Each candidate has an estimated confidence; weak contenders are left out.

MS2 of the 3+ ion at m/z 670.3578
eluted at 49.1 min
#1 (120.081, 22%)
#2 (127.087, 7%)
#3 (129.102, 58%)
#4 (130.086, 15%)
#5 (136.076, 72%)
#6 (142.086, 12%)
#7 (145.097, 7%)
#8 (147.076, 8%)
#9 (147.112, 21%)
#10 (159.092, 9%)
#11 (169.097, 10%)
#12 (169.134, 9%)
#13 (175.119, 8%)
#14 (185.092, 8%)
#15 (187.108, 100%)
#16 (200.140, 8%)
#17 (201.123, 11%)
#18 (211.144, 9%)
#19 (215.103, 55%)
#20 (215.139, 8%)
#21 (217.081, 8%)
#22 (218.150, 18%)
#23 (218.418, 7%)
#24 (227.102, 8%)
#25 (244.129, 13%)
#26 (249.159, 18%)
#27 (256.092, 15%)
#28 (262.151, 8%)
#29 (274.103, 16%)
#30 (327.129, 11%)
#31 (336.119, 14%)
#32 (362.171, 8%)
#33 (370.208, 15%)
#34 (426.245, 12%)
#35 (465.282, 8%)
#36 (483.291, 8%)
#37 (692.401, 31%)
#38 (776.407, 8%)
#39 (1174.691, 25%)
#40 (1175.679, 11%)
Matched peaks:
147.112 → y(1)
218.150 → y(2)
692.401 → y(6)
1174.691 → y(11)
215.103 → b(2)
129.102 → y(1)-18
130.086 → y(1)-17
200.140 → y(2)-18
201.123 → y(2)-17
187.108 → a(2)
169.097 → AP internal
185.092 → PS internal
211.144 → LP internal
215.139 → TI internal
217.081 → DT internal
256.092 → GDT-18 internal
274.103 → GDT internal
336.119 → YGD internal
362.171 → PYT internal
370.208 → PSGK internal
483.291 → PSGKL internal
136.076 → Y immonium
Peptide: DVIYGDTAPSGKLPYTIAK
Match confidence: 90%
Modifications: none
Monoisotopic mass: 2008.0517 Da
Error: -0.1 ppm
Intensity explained: 74%
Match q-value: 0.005
Measured neutral mass: 2008.052 Da
Peptide ends: one end was not made by the enzyme

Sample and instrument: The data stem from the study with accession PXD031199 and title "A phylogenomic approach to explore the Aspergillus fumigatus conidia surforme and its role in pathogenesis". Sample conditions: material: conidial surface peptides (trypsin shaving); medium: potato dextrose agar. The peptides result from digestion with trypsin. Acquired on Q Exactive HF.